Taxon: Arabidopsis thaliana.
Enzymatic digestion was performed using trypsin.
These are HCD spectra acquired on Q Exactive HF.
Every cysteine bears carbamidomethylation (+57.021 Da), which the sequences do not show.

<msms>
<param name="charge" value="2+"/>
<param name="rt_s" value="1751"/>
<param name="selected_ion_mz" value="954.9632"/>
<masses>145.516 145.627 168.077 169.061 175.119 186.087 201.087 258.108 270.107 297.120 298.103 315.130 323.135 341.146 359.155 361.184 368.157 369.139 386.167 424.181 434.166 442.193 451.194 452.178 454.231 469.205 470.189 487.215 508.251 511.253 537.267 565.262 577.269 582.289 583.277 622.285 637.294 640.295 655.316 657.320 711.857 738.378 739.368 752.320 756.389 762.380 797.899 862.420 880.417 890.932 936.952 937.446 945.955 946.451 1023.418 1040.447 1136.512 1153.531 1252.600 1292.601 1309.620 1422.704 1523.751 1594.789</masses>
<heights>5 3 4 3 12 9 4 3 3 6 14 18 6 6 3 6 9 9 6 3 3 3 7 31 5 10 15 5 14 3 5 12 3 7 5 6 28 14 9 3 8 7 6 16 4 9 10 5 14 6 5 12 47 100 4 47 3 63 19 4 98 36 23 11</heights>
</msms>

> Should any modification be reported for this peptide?
No, none to report.

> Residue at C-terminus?
That is arginine (R).

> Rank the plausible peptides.
QGEATLGVICKDEFGER (prob. 99%)

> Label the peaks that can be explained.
{"b(2)-H2O": 168.077, "b(2)-NH3": 169.061, "y(1)": 175.119, "b(2)": 186.087, "EA internal": 201.087, "GEA internal": 258.108, "b(3)-H2O": 297.120, "b(3)-NH3": 298.103, "b(3)": 315.130, "GEAT internal": 359.155, "y(3)": 361.184, "b(4)-H2O": 368.157, "b(4)-NH3": 369.139, "b(4)": 386.167, "b(5)-H2O": 469.205, "b(5)-NH3": 470.189, "b(5)": 487.215, "y(4)": 508.251, "y(9)^2": 577.269, "b(6)-H2O": 582.289, "b(6)-NH3": 583.277, "y(5)": 637.294, "b(7)-NH3": 640.295, "y(11)^2": 655.316, "b(7)": 657.320, "y(12)^2": 711.857, "b(8)-H2O": 738.378, "b(8)-NH3": 739.368, "y(6)": 752.320, "b(8)": 756.389, "y(13)^2": 762.380, "y(14)^2": 797.899, "y(15)^2": 862.420, "y(7)": 880.417, "y(16)^2": 890.932, "p-H2O^2": 945.955, "p-NH3^2": 946.451, "y(8)-NH3": 1023.418, "y(8)": 1040.447, "y(9)-NH3": 1136.512, "y(9)": 1153.531, "y(10)": 1252.600, "y(11)-NH3": 1292.601, "y(11)": 1309.620, "y(12)": 1422.704, "y(13)": 1523.751, "y(14)": 1594.789}

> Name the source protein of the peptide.
Vicilin-like seed storage protein At2g28490 (At2g28490, Q9SK09), residues 145 to 161; number of other genes with the same peptide: 3.

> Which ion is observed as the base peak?
The annotation at m/z 946.451 is p-NH3^2, which stands for the whole peptide after loss of ammonia.

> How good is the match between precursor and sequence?
Computed m/z 954.9596, giving +3.7 ppm error.